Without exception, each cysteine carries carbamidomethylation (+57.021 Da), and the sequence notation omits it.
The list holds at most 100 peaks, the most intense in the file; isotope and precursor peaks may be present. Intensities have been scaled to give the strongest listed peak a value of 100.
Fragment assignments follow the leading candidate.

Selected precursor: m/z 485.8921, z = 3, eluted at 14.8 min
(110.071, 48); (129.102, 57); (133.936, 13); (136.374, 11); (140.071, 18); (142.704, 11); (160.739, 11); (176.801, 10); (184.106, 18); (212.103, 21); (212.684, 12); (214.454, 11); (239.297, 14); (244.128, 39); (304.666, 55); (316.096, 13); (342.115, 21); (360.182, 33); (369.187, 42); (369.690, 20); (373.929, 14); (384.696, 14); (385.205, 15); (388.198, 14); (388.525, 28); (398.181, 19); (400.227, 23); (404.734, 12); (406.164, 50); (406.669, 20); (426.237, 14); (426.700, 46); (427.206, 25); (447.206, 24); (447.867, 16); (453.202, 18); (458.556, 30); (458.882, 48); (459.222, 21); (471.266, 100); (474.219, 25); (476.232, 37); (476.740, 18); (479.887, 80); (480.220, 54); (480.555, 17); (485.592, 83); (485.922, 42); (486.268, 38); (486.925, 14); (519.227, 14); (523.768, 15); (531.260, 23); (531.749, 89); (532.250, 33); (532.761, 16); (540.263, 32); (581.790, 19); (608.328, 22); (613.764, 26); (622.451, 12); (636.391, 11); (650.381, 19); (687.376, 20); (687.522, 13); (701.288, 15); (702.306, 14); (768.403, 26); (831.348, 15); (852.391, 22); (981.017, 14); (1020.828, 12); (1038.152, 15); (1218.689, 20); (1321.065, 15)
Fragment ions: 244.128 is y2 +PQ | 400.227 is y3 +R | 471.266 is y4 +A | 608.328 is y5 +H | 304.666 is y5²⁺ | 369.187 is y6²⁺ +E | 852.391 is y7 +D | 426.700 is y7²⁺ | 476.232 is y8²⁺ +V | 540.263 is y9²⁺ +Q | 360.182 is y6-H2O²⁺ | 531.260 is y9-H2O²⁺ | 531.749 is y9-NH3²⁺ | 212.103 is b2-H2O | 701.288 is b6-H2O | 479.887 is p-H2O³⁺ | 110.071 is imm(H) | 369.690 is y6²⁺ M+1 | 427.206 is y7²⁺ M+1 | 480.220 is p-H2O³⁺ M+1 | 480.555 is p-H2O³⁺ M+2 | 532.250 is y9-NH3²⁺ M+1
ID: QTM[Oxidation]QVDEHARPQ
Probability correct: 99%
Modified residues: oxidation on M3 | Molecular formula: C58H94N20O22S | Calculated mass: 1454.6572 Da | Backbone bonds with an ion: 8 of 11 | From protein: 3-ketoacyl-CoA thiolase, mitochondrial (ACAA2, P42765) | Organism: Homo sapiens | Precursor neutral mass: 1454.654 Da

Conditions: Organism(s): Homo sapiens. Dissociation method: HCD.